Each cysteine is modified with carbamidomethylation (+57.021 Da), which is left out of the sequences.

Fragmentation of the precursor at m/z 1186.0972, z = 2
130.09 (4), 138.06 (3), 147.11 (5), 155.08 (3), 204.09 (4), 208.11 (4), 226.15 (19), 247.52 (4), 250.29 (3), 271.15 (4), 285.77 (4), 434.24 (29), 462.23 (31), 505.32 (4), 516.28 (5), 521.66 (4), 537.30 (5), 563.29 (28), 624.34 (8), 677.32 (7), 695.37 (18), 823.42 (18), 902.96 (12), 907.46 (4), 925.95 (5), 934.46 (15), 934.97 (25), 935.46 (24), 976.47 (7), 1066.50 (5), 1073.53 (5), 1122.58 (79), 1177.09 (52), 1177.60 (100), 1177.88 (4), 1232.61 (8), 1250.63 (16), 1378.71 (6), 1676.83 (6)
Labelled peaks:
ion	m/z
y1	147.11
y5	537.30
y6	624.34
y7	695.37
y9	823.42
y12	1122.58
y13	1250.63
y14	1378.71
y22^2	1073.53
b17	1676.83
y1-NH3	130.09
y10-NH3	907.46
b2-H2O	208.11
b5-NH3	462.23
b6-NH3	563.29
b7-H2O	677.32
b10-NH3	976.47
b12-NH3	1232.61
parent-H2O^2	1177.09
parent-NH3^2	1177.60
int(PG)	155.08
Sequences that fit:
* QPGPVTN[+0.9840]GQLQQPTTGAASGGYIK (0.85)
Modified residues: deamidation on N7
Calculated monoisotopic mass: 2370.1816 Da
Share of listed intensity explained: 70%
Backbone bonds with an ion: 9 of 23
Source protein: Synaptosomal-associated protein 23 (SNAP23, O00161)
Protein positions: 118-141
Species: Homo sapiens
Residues the ladder does not order: Q1-P2, G3-L10, P13-T15, G16-A17, G20-I23

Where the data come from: Source organism: Homo sapiens. Experimental condition: method: Q Exactive, LC-MS/MS. For digestion, trypsin was used. Fragmentation mode: HCD.